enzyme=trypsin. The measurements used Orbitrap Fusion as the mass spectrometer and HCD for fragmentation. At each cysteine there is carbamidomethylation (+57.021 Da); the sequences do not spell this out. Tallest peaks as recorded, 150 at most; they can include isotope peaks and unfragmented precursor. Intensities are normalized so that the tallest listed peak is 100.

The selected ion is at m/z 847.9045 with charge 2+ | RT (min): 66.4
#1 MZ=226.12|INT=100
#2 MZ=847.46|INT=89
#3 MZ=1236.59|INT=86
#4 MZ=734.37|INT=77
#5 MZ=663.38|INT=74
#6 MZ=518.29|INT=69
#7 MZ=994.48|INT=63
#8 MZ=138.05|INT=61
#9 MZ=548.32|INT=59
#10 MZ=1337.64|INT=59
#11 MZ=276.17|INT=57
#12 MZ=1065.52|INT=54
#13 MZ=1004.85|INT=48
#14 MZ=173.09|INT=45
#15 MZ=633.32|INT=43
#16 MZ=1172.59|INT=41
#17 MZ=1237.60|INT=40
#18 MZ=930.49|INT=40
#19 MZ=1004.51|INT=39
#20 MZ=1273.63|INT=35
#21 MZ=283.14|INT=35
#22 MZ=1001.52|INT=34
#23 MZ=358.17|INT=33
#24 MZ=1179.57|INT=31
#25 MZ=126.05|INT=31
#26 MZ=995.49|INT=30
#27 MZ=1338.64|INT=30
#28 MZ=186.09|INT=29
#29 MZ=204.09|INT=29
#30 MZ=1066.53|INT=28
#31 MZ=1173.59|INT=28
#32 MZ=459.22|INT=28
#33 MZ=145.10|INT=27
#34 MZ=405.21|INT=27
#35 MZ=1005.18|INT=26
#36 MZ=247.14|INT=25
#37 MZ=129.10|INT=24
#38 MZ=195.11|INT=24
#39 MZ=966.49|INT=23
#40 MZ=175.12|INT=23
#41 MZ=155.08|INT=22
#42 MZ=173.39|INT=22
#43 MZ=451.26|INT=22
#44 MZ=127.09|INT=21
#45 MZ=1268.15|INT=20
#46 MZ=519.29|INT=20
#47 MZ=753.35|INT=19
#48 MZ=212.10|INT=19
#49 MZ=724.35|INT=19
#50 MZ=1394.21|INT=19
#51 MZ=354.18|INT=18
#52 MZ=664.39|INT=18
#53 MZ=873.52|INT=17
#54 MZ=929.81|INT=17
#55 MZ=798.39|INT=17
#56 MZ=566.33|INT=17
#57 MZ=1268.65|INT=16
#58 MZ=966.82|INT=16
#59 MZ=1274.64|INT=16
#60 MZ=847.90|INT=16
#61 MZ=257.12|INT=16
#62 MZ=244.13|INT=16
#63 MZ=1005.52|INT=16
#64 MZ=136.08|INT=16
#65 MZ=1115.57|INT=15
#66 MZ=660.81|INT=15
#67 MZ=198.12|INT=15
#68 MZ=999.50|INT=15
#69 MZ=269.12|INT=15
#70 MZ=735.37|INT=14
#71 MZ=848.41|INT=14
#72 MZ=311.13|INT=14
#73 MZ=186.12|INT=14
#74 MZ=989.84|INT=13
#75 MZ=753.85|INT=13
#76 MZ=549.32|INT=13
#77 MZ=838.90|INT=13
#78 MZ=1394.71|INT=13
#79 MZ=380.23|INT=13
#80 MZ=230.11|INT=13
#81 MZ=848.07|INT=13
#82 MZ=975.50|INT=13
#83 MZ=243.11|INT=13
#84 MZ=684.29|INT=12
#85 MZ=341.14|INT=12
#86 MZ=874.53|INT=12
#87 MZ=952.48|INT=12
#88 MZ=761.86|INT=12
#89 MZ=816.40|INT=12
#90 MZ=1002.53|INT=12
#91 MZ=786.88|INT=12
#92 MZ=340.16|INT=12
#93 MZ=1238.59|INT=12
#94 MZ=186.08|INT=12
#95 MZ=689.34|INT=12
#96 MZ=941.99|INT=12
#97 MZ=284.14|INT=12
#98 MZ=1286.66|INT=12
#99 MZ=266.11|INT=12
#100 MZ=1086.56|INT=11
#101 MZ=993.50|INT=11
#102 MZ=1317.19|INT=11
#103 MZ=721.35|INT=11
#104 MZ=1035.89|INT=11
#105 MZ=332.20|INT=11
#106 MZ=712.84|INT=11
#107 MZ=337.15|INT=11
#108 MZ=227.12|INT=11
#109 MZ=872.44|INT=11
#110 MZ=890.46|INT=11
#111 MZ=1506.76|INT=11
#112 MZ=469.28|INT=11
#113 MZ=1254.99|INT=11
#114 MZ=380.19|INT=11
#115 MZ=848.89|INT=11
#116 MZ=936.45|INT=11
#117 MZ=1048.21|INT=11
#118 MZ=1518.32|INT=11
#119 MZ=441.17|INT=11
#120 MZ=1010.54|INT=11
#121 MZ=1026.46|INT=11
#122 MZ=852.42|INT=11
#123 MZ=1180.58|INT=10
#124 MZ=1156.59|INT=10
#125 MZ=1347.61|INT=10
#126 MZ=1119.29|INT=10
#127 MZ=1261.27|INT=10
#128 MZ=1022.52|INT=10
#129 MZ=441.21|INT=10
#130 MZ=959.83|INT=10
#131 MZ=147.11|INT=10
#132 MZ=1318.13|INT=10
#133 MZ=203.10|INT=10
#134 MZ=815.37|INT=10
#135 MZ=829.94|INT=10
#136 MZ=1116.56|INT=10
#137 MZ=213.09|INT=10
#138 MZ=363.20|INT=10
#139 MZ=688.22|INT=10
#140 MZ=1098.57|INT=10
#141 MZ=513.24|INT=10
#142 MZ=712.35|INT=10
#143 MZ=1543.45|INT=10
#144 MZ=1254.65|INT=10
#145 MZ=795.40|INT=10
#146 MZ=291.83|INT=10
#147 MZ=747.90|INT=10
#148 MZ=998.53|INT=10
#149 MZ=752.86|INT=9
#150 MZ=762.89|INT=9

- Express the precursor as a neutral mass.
  (m/z − 1.00728) × 2 = 1693.794 Da.

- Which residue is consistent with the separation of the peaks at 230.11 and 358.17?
  They sit 128.06 apart, and that matches glutamine (Q) (residue mass 128.06).

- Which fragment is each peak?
  175.12 -> y1 +R; 276.17 -> y2 +T; 405.21 -> y3 +E; 518.29 -> y4 +L; 633.32 -> y5 +D; 734.37 -> y6 +T; 994.48 -> y8 +M(ox)L; 1065.52 -> y9 +A; 1179.57 -> y10 +N; 1236.59 -> y11 +G; 1337.64 -> y12 +T; 761.86 -> y14++ +GQ; 173.09 -> b2 +TA; 230.11 -> b3 +G; 358.17 -> b4 +Q; 459.22 -> b5 +T; 930.49 -> y8-CH4SO; 1001.52 -> y9-CH4SO; 1115.57 -> y10-CH4SO; 1172.59 -> y11-CH4SO; 1273.63 -> y12-CH4SO; 660.81 -> y12-NH3++; 724.35 -> y13-H2O++; 752.86 -> y14-H2O++; 753.35 -> y14-NH3++; 155.08 -> b2-H2O; 212.10 -> b3-H2O; 340.16 -> b4-H2O; 341.14 -> b4-NH3; 441.21 -> b5-H2O; 684.29 -> b8-NH3; 145.10 -> a2; 838.90 -> p-H2O++; 243.11 -> internal-GNA; 257.12 -> internal-AGQ; 519.29 -> y4 isotope; 735.37 -> y6 isotope; 995.49 -> y8 isotope; 1002.53 -> y9-CH4SO isotope; 1066.53 -> y9 isotope; 1173.59 -> y11-CH4SO isotope; 1237.60 -> y11 isotope; 1238.59 -> y11 2nd isotope; 1274.64 -> y12-CH4SO isotope; 1338.64 -> y12 isotope

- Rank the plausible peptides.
  TAGQTGNAM(ox)LTDLETR (99%)

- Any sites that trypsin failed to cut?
  Count: 0.

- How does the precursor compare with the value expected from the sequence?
  Calculation gives m/z 847.9043, hence an error of +0.2 ppm.